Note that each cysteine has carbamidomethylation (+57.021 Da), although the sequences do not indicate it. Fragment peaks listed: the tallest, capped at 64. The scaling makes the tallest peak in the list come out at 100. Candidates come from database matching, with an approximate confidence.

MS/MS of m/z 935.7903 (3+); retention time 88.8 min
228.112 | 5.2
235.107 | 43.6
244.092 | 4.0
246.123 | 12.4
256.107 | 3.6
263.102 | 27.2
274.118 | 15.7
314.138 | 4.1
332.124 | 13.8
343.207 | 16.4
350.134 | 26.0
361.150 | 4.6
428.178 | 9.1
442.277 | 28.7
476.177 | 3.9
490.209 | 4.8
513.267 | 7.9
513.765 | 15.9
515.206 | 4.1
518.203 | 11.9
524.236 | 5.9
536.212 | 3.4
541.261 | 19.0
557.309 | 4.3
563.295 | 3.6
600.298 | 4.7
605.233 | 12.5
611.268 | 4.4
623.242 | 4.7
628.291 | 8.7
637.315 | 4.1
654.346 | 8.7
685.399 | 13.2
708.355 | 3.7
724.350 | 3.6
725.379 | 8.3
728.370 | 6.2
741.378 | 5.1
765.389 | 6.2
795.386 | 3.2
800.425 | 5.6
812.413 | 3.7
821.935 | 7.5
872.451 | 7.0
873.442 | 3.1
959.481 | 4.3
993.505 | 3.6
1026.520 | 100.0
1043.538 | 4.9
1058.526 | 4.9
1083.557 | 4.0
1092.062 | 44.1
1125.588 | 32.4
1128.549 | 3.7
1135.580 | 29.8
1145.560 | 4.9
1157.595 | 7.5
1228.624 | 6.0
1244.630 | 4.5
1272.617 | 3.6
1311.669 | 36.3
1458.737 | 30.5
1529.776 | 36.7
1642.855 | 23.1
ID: DFSWSPTDNIIAFWVPEDKDVPAR, near certain
Calculated mass: 2804.3446 Da
Precursor mass error: +1.6 ppm
Measured neutral mass: 2804.349 Da
Annotation:
| m/z | ion |
|---|---|
| 235.107 | a2 |
| 246.123 | SW-28 internal |
| 256.107 | SW-18 internal |
| 263.102 | b2 |
| 274.118 | SW internal |
| 332.124 | b3-18 |
| 343.207 | y3 |
| 350.134 | b3 |
| 361.150 | SWS internal |
| 428.178 | PTDN internal |
| 442.277 | y4 |
| 513.765 | y9(2+) |
| 518.203 | b4-18 |
| 536.212 | b4 |
| 541.261 | PTDNI internal |
| 557.309 | y5 |
| 563.295 | y10(2+) |
| 605.233 | b5-18 |
| 623.242 | b5 |
| 654.346 | PTDNII internal |
| 685.399 | y6 |
| 765.389 | y13(2+) |
| 800.425 | y7 |
| 821.935 | y14(2+) |
| 1026.520 | y9 |
| 1043.538 | y18(2+) |
| 1083.557 | y19-17(2+) |
| 1092.062 | y19(2+) |
| 1125.588 | y10 |
| 1135.580 | y20(2+) |
| 1228.624 | y21(2+) |
| 1311.669 | y11 |
| 1458.737 | y12 |
| 1529.776 | y13 |
| 1642.855 | y14 |

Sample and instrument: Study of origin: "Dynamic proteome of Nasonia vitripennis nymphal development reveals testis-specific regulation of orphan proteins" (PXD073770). The analysed material came from Nasonia vitripennis. The sample was digested using trypsin. Data acquired on Q Exactive HF.